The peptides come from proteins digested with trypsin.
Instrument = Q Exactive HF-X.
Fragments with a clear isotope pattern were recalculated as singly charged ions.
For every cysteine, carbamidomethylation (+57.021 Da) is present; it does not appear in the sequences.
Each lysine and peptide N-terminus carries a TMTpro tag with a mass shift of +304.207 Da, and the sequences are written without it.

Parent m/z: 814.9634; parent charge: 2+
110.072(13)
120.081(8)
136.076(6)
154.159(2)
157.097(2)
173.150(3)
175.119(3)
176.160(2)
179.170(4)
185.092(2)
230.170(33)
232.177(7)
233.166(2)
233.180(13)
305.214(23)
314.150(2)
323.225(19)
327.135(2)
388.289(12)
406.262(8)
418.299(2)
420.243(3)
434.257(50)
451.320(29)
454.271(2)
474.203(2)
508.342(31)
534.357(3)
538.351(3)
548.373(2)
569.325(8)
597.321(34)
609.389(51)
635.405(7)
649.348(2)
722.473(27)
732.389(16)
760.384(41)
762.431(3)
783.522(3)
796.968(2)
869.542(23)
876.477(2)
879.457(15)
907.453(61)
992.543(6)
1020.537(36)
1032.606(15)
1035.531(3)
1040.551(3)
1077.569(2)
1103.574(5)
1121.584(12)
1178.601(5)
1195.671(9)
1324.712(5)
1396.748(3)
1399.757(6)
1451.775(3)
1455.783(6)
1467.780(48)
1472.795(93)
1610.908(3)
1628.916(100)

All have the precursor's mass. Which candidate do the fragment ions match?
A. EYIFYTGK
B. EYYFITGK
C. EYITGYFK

Selected: B, EYYFITGK.

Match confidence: confident, 99%
Assigned peaks: y1 = 451.320, y2 = 508.342, y3 = 609.389, y4 = 722.473, y5 = 869.542, y6 = 1032.606, y7 = 1195.671, b1 = 434.257, b2 = 597.321, b3 = 760.384, b4 = 907.453, b5 = 1020.537, b6 = 1121.584, b7 = 1178.601, b6-H2O = 1103.574, a1 = 406.262, a2 = 569.325, a3 = 732.389, a4 = 879.457, a5 = 992.543, precursor = 1628.916, internal YY = 327.135, internal YYF = 474.203, immonium F = 120.081, immonium Y = 136.076, tag ion = 305.214